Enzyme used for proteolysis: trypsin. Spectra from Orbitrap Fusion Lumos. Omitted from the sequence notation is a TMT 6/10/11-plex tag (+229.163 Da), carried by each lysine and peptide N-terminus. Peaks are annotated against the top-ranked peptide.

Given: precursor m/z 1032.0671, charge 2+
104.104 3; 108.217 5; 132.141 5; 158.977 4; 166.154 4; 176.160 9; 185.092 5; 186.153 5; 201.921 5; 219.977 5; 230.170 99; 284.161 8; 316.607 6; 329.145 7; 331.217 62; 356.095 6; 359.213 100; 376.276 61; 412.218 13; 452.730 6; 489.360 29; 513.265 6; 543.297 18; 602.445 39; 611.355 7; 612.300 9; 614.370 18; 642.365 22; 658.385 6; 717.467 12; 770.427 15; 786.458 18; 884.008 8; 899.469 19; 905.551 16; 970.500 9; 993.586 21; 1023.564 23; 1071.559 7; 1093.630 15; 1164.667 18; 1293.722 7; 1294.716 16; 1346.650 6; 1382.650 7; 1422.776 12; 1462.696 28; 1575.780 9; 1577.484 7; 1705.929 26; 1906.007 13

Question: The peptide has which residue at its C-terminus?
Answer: Lysine [K].

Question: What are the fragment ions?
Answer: 376.276 [y1 +K] | 489.360 [y2 +L] | 602.445 [y3 +I] | 717.467 [y4 +D] | 905.551 [y6 +TS] | 1093.630 [y8 +TS] | 1164.667 [y9 +A] | 1293.722 [y10 +E] | 359.213 [b1 +E] | 543.297 [b3 +PS] | 642.365 [b4 +V] | 770.427 [b5 +Q] | 899.469 [b6 +E] | 970.500 [b7 +A] | 1071.559 [b8 +T] | 331.217 [a1] | 614.370 [a4] | 1023.564 [precursor-NH3^2+] | 185.092 [int(PS)] | 284.161 [int(PSV)] | 329.145 [int(QEA)] | 412.218 [int(PSVQ)] | 612.300 [int(PSVQEA)] | 230.170 [whole tag]

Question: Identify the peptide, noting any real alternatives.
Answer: EPSVQEATSTSDILK - 99%

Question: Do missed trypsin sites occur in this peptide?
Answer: Missed sites: 0.

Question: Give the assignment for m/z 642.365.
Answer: The signal at m/z 642.365 is annotated b4: the first 4 residues (EPSV), charge 1+.